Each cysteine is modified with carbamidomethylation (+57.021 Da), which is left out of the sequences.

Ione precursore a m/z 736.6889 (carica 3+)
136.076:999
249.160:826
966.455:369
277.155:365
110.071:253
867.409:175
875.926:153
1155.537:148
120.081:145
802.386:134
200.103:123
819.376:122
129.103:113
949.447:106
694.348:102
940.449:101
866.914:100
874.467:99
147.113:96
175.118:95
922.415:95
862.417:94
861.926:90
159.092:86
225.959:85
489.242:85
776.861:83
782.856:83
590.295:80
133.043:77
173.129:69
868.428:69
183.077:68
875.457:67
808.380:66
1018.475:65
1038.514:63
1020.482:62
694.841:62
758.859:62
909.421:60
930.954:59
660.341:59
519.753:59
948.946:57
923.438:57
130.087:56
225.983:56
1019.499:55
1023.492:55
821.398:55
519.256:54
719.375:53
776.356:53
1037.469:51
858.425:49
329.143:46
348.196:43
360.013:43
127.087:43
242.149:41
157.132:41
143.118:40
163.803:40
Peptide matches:
* YLAQESTFLHNWQTHGIY: 99%
Calculated mass: 2207.0436 Da | Bond coverage: 10 of 17 | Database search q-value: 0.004 | Specificity: one end was not made by the enzyme | Order not shown by the fragments: Y1-L2, T7-F8, N11-Q13, H15-Y18
Peaks accounted for:
136.076  imm(Y)
249.160  a2
966.455  y16++
277.155  b2
110.071  imm(H)
867.409  y14++ isotope
1155.537  y9
120.081  imm(F)
802.386  y13++
200.103  int. AQ
949.447  b16-NH3++ isotope
940.449  b8
866.914  y14++
922.415  b8-H2O
159.092  imm(W)
489.242  y4
590.295  y5
1018.475  y8
758.859  y12++
930.954  y15++
948.946  b16-NH3++
776.356  b7-NH3
348.196  b3

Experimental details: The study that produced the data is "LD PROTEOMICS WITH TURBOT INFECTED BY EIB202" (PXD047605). Species sampled: Scophthalmus maximus. Sample details: material: liver lipid droplets; time: 48 hours post-injection; treatment: PBS injection (control). The peptides result from digestion with trypsin. MS2 spectra: HCD, acquired on Q Exactive HF.